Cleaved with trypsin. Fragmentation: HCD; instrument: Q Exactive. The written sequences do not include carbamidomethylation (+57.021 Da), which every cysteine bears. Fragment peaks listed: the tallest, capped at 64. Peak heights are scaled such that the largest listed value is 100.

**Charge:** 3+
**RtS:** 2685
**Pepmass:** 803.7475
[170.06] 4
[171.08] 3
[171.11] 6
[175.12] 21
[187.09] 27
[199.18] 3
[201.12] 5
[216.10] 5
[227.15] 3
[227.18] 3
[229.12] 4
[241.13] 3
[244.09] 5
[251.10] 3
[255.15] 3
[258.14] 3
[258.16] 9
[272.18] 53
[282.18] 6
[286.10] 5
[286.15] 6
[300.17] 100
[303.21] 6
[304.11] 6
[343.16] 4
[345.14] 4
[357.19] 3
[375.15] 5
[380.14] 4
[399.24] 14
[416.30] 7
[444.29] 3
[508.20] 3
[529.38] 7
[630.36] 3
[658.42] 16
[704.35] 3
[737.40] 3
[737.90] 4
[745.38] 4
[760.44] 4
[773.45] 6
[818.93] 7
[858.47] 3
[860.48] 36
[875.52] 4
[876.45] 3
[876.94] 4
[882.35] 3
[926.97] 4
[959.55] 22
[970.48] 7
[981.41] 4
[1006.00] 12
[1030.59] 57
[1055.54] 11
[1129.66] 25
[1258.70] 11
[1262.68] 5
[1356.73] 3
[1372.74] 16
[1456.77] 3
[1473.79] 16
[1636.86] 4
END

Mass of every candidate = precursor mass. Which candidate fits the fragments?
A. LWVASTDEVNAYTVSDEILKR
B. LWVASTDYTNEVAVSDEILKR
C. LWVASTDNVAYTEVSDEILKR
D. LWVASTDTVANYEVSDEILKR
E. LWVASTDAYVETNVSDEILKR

It's B: LWVASTDYTNEVAVSDEILKR. In terms of matched b and y ions, the counts are 17 for A, 23 for B, 17 for C, 17 for D and 17 for E.

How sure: 0.99
Labelled peaks: internal VA at 171.11; y1 at 175.12; internal IL-CO at 199.18; internal EV-CO at 201.12; internal TN at 216.10; internal IL at 227.18; internal EV at 229.12; internal NE at 244.09; internal VAS at 258.14; internal WV-CO at 258.16; a2 at 272.18; internal STD-H2O at 286.10; internal WV at 286.15; b2 at 300.17; y2 at 303.21; internal STD at 304.11; internal NEV at 343.16; internal TNE at 345.14; internal WVA at 357.19; internal ASTD at 375.15; internal TDY at 380.14; b3 at 399.24; y3 at 416.30; internal YTNE at 508.20; y4 at 529.38; y5 at 658.42; y13++ at 737.40; y13++ iso1 at 737.90; y6 at 773.45; y14++ at 818.93; y7 at 860.48; y15++ at 876.45; y15++ iso1 at 876.94; y16++ at 926.97; y8 at 959.55; y17++ at 970.48; y18++ at 1006.00; y9 at 1030.59; y19++ at 1055.54; y10 at 1129.66; y11 at 1258.70; y12 at 1372.74; y13-NH3 at 1456.77; y13 at 1473.79; y14 at 1636.86